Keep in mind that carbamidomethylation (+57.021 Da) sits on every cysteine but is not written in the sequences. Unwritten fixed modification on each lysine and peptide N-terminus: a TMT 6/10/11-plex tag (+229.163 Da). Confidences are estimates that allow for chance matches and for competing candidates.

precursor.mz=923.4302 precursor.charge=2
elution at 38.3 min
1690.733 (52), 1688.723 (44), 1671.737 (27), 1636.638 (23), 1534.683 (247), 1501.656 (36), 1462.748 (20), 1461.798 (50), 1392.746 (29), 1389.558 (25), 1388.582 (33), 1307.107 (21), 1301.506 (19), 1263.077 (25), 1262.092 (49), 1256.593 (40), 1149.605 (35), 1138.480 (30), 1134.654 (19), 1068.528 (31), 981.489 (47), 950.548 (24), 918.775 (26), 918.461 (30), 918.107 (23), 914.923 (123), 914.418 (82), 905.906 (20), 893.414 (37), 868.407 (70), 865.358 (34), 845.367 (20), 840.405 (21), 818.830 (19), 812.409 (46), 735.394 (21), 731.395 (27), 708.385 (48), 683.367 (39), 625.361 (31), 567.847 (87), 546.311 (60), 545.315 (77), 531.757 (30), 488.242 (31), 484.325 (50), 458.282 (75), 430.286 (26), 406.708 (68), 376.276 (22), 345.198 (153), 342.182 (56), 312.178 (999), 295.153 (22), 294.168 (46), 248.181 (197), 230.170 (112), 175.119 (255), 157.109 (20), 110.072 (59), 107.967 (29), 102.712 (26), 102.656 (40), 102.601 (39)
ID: DLSYCLSGMYDHR 99%
PTMs: only the fixed ones | Elemental formula: C76[13C]4H121N20[15N]O25S2 | Monoisotopic mass: 1844.8388 Da | Error: +3.8 ppm | Share of listed intensity explained: 64% | Backbone bonds with an ion: 10 of 12 | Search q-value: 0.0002 | From protein: Heterogeneous nuclear ribonucleoprotein F (Hnrnpf, Q794E4) | Location: 263-275 | Protein's organism: Rattus norvegicus | Residues whose order the peaks leave open: G8-M9, Y10-D11
Interpreted peaks: 110.072 [immonium H], 157.109 [y1-H2O], 175.119 [y1], 230.170 [tag ion], 294.168 [y2-H2O], 295.153 [y2-NH3], 312.178 [y2], 345.198 [b1], 430.286 [a2], 458.282 [b2], 545.315 [b3], 708.385 [b4], 865.358 [y7], 868.407 [b5], 914.418 [prec-H2O(2+)], 914.923 [prec-NH3(2+)], 981.489 [b6], 1068.528 [b7], 1138.480 [y9], 1256.593 [b9], 1388.582 [y11], 1501.656 [y12], 1534.683 [b11], 1671.737 [b12]

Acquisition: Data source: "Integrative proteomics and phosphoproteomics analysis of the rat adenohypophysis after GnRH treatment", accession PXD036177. Sample from Rattus norvegicus. Recorded for this sample: material: adenohypophysis; multiplexed conditions: negative control and GnRH (gonadorelin) treated. Protein digestion was performed with trypsin. Recorded with HCD fragmentation (instrument: Q Exactive HF).